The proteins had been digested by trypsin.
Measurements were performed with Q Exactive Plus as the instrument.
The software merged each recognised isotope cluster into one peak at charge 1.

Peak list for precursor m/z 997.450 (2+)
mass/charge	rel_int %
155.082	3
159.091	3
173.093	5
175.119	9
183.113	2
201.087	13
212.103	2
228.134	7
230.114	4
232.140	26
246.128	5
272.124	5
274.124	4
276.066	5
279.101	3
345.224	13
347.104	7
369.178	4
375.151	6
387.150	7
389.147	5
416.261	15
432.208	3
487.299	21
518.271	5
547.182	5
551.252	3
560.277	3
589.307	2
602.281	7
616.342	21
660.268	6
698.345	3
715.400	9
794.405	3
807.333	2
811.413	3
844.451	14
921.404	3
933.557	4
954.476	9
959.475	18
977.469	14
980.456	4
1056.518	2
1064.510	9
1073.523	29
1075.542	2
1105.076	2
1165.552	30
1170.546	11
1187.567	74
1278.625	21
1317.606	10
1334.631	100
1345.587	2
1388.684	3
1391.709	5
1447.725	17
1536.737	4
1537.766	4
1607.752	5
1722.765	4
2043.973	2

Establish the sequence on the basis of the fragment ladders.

The precursor ion (m/z 997.450, charge 2+) has a neutral mass of 1992.885 Da.

Start at 19.018 (water plus a proton) and follow the y series from the C-terminus:
y1 175.119: +156.101 = R
y2 232.140: +57.021 = G
y3 345.224: +113.084 = L/I
y4 416.261: +71.037 = A
y5 487.299: +71.038 = A
y6 616.342: +129.043 = E
y8 844.451: +228.109 = possibly D + L/I, or E + V, or M + P
y9 959.475: +115.024 = D
y10 1073.523: +114.048 = N
y11 1187.567: +114.044 = N
y12 1334.631: +147.064 = F
y13 1447.725: +113.094 = L/I
y14 1607.752: +160.027 = C(+57.02)
y15 1722.765: +115.013 = D
Last y ion to MH+: 271.13 = possibly D + R

The b ions, taken from the N-terminus, build up from a proton (1.007):
b2 201.087: +200.080 = possibly A + E
b3 272.124: +71.037 = A
b4 387.150: +115.026 = D
b5 547.182: +160.032 = C(+57.02)
b6 660.268: +113.086 = L/I
b7 807.333: +147.065 = F

From these steps alone: (200.080 Da)ADC(cam)LFNND(228.109 Da)EAALGR. Each L may be isoleucine.

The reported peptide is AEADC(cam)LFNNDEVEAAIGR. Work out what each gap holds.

AE weighs 200.080, for the gap of 200.080.
EV weighs 228.111, for the gap of 228.109.
Total: 1992.885 Da calculated, 1992.885 Da from the precursor.

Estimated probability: 99%
Fragment assignments: {"173.093": "a2+", "175.119": "y1+", "201.087": "b2+", "232.140": "y2+", "246.128": "int(C(cam)L-CO)", "272.124": "b3+", "274.124": "int(C(cam)L)", "276.066": "int(DC(cam))", "345.224": "y3+", "347.104": "int(ADC(cam))", "387.150": "b4+", "389.147": "int(DC(cam)L)", "416.261": "y4+", "487.299": "y5+", "547.182": "b5+", "616.342": "y6+", "660.268": "b6+", "807.333": "b7+", "844.451": "y8+", "959.475": "y9+", "1073.523": "y10+", "1170.546": "y11-NH3+", "1187.567": "y11+", "1317.606": "y12-NH3+", "1334.631": "y12+", "1447.725": "y13+", "1607.752": "y14+", "1722.765": "y15+"}